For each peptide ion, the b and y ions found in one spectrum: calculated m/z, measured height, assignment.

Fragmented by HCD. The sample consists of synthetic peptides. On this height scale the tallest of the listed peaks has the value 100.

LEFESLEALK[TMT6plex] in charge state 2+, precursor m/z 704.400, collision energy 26
243.134	32	b2+
376.276	100	y1+
390.202	10	b3+
489.360	80	y2+
519.245	25	b4+
560.397	88	y3+
583.337	26	y8++
606.277	9	b5+
689.440	96	y4+
719.361	11	b6+
802.524	37	y5+
848.404	8	b7+
889.556	61	y6+
919.441	25	b8+
1018.598	11	y7+
1165.667	11	y8+

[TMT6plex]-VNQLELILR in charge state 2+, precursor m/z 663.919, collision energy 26
175.119	89	y1+
288.203	9	y2+
329.239	71	b1+
401.287	7	y3+
443.282	13	b2+
514.371	87	y4+
571.340	12	b3+
643.414	17	y5+
756.498	15	y6+
813.467	100	b5+
884.556	12	y7+
926.551	62	b6+
998.599	96	y8+
1039.635	66	b7+
1152.719	74	b8+

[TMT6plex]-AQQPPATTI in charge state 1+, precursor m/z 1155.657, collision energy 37
233.150	3	y2+
301.207	48	b1+
334.197	2	y3+
429.266	100	b2+
502.287	14	y5+
557.324	90	b3+
599.340	67	y6+
654.377	8	b4+
751.430	1	b5+
822.467	5	b6+
923.515	3	b7+

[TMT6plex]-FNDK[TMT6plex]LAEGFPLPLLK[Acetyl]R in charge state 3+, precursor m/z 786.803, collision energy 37
175.119	43	y1+
334.726	8	y5++
345.224	7	y2+
377.239	15	b1+
458.309	8	y3+
482.287	27	b4++
491.282	9	b2+
538.829	35	b5++
571.393	4	y4+
574.347	35	b6++
606.308	71	b3+
638.869	53	b7++
667.379	80	b8++
668.445	61	y5+
740.914	100	b9++
789.440	19	b10++
845.982	58	b11++
877.051	50	y13++
878.582	88	y7+
894.508	3	b12++
934.564	6	y14++
951.050	10	b13++
963.566	4	b4+
991.585	14	y15++
1007.593	4	b14++
1025.651	10	y8+
1076.651	5	b5+
1082.672	38	y9+
1092.645	13	b15++
1211.715	19	y10+
1276.730	3	b7+
1282.752	19	y11+
1333.752	4	b8+
1395.836	7	y12+
1480.820	4	b9+

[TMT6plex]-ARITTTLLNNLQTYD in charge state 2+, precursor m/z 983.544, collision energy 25
297.108	6	y2+
398.156	6	y3+
526.214	11	y4+
550.355	1	b8++
570.393	2	b3+
607.377	4	b9++
639.298	3	y5+
664.398	28	b10++
671.440	3	b4+
720.940	35	b11++
753.341	2	y6+
772.488	3	b5+
784.970	100	b12++
835.494	93	b13++
867.384	2	y7+
873.536	4	b6+
917.025	49	b14++
980.468	3	y8+
986.620	10	b7+
1099.704	13	b8+
1213.747	6	b9+
1327.790	6	b10+
1440.874	15	b11+
1568.932	7	b12+

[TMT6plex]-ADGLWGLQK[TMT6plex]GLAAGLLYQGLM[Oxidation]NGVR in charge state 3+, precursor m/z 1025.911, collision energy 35
175.119	39	y1+
301.207	22	b1+
331.209	13	y3+
416.234	100	b2+
445.252	9	y4+
473.256	17	b3+
586.340	35	b4+
714.424	65	b9++
742.935	52	b10++
762.393	17	y7+
772.419	30	b5+
799.477	83	b11++
829.441	26	b6+
834.995	70	b12++
870.514	74	b13++
890.451	9	y8+
899.025	61	b14++
942.525	26	b7+
955.567	70	b15++
1003.575	13	y17++
1012.109	57	b16++
1053.515	17	y9+
1067.604	9	y18++
1070.583	17	b8+
1093.641	26	b17++
1152.657	13	y20++
1157.670	26	b18++
1186.181	13	b19++
1245.696	9	y21++
1330.749	17	y23++
1336.704	22	y12+
1407.741	13	y13+
1478.778	13	y14+

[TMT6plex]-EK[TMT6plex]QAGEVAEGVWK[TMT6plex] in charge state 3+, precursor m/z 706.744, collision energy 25
281.681	2	y2++
331.215	5	y3++
358.739	3	b2++
359.213	2	b1+
376.276	32	y1+
422.768	5	b3++
458.287	10	b4++
486.798	7	b5++
551.319	43	b6++
562.355	78	y2+
600.853	60	b7++
636.372	62	b8++
661.423	17	y3+
700.893	100	b9++
718.445	55	y4+
729.404	63	b10++
778.938	100	b11++
847.488	32	y5+
871.978	15	b12++
880.509	7	y12++
918.525	32	y6+
1017.593	10	y7+
1200.699	5	b7+
1203.657	7	y9+
1271.736	3	b8+